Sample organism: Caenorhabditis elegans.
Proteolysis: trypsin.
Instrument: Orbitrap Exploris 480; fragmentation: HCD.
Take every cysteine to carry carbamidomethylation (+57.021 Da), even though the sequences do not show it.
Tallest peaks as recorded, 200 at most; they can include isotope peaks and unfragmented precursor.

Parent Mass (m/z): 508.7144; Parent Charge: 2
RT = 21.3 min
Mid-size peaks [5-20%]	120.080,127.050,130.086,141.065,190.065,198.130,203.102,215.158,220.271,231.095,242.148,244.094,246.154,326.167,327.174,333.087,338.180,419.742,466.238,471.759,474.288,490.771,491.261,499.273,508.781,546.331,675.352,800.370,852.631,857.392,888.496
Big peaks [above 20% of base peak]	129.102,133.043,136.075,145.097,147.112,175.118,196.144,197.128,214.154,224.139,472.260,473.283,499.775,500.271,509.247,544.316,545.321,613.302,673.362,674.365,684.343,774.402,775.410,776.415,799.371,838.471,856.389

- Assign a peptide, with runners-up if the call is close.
  CGDAFQYR
ID confidence: very strong

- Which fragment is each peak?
  175.12 y1, 338.18 y2, 466.24 y3, 613.30 y4, 684.34 y5, 799.37 y6, 856.39 y7, 333.09 b3, 133.04 a1, 190.07 a2, 244.09 internal-GDA, 120.08 immonium F, 136.08 immonium Y, 800.37 y6+i, 857.39 y7+i

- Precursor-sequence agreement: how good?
  m/z (calc) = 508.7164; error = -3.9 ppm.